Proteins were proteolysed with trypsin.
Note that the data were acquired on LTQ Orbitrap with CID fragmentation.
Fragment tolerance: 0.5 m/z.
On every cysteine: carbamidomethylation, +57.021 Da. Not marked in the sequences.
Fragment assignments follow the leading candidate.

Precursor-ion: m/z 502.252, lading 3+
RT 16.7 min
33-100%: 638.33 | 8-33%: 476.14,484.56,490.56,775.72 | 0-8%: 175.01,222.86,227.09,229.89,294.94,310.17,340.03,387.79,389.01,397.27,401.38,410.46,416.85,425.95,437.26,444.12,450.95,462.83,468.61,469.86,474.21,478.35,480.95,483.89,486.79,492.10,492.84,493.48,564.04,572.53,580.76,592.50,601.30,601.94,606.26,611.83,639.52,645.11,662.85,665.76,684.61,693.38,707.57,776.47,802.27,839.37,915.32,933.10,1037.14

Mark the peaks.
638.33 is y(11)++, 468.61 is y(12)+++, 580.76 is y(10)++, 450.95 is y(8)++, 665.76 is b(12)++, 229.89 is b(2), 693.38 is y(12)-H2O++, 175.01 is y(1), 444.12 is y(4), 492.10 is b(4)

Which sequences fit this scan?
TQDM[Oxidation]LSQIKPGDR, 99%

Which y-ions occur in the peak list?
y1, y4, y8, y10, y11 and y12.

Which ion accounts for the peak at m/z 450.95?
Peak at m/z 450.95, assigned y(8)++: the last 8 residues (SQIKPGDR), charge 2+.

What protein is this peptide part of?
Protein translocase subunit yajC (C8U37_1339, A0A2T5I810), residues 32 to 44.

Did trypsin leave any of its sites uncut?
No.